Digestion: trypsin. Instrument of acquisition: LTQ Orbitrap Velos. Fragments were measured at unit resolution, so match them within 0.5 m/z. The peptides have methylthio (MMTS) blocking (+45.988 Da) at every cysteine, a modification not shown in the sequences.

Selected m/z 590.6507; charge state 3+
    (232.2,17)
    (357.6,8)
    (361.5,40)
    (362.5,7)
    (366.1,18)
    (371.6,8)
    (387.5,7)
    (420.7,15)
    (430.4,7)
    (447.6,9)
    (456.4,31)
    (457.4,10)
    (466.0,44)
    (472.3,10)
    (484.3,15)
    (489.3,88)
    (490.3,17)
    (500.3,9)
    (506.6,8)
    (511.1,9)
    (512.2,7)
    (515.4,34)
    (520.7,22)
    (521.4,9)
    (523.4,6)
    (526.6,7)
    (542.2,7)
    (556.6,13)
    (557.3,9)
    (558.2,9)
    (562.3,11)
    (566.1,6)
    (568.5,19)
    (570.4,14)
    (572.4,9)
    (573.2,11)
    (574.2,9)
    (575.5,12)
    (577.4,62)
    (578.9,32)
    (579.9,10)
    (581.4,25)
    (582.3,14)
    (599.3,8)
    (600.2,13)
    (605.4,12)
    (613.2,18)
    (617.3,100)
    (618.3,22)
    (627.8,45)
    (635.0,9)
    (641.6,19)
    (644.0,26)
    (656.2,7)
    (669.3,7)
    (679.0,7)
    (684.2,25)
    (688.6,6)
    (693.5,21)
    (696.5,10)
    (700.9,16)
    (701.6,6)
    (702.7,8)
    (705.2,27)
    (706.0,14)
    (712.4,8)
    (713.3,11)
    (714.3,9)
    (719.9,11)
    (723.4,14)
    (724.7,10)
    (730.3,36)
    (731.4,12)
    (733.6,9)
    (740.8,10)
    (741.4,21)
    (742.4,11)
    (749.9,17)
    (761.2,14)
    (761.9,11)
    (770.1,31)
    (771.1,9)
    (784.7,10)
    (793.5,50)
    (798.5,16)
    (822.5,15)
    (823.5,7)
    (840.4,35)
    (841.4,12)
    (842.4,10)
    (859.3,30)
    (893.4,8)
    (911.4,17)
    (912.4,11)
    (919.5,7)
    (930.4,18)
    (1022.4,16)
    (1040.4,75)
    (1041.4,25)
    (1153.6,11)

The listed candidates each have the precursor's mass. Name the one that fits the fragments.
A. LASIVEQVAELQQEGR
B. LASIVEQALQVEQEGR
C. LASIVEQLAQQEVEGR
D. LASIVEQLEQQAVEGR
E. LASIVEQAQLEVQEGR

(A)
Matched b and y ions per candidate: 23 for A, 13 for B, 11 for C, 11 for D and 12 for E.

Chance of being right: 99%
Fragment ions: 232.2 y2; 420.7 b8^2+; 430.4 y7^2+; 456.4 b9^2+; 466.0 y8^2+; 484.3 b5; 489.3 y4; 490.3 y4 M+1; 515.4 y9^2+; 520.7 b10^2+; 577.4 b11^2+; 599.3 y5-H2O; 600.2 y5-NH3; 613.2 b6; 617.3 y5; 618.3 y5 M+1; 641.6 b12^2+; 644.0 y11^2+; 693.5 y12^2+; 713.3 y6-NH3 or a7; 723.4 b7-H2O; 730.3 y6; 731.4 y6 M+1; 741.4 b7; 742.4 b7 M+1; 749.9 y13^2+; 770.1 b14^2+; 793.5 y14^2+; 798.5 b15^2+; 840.4 b8; 841.4 b8 M+1; 859.3 y7; 893.4 b9-H2O; 911.4 b9; 912.4 b9 M+1; 930.4 y8; 1040.4 b10; 1041.4 b10 M+1; 1153.6 b11